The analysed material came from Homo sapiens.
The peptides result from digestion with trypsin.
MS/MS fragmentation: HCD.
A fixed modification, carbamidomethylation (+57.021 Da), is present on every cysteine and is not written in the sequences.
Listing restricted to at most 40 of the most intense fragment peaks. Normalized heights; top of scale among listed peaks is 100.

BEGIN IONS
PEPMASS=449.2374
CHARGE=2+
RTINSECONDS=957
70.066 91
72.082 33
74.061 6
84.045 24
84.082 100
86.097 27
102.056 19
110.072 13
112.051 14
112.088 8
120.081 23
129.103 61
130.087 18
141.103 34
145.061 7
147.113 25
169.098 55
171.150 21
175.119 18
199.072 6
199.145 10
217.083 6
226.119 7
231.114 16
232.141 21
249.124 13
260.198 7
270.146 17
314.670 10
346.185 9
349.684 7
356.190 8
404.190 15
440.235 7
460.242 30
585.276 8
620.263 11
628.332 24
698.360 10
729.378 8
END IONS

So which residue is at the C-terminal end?
K = lysine.

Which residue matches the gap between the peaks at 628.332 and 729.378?
The match is threonine (T): gap 101.046, residue mass 101.048.

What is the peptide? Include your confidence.
  PATPAPSEK: high

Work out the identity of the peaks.
147.11 -> y1 | 460.24 -> y4 | 628.33 -> y6 | 314.67 -> y6^2+ | 729.38 -> y7 | 169.10 -> b2 | 270.15 -> b3 | 129.10 -> y1-18 | 130.09 -> y1-17 | 356.19 -> y7-18^2+ | 141.10 -> a2 | 440.24 -> prec-18^2+ | 70.07 -> P immonium | 74.06 -> T immonium | 84.05 -> E-18 immonium | 84.08 -> K-17 immonium | 102.06 -> E immonium

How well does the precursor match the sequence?
The error is -0.1 ppm relative to the theoretical m/z of 449.2374.

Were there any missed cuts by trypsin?
Zero.

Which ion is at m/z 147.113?
Peak m/z 147.113 -> y1: the last residue (K), charge 1+.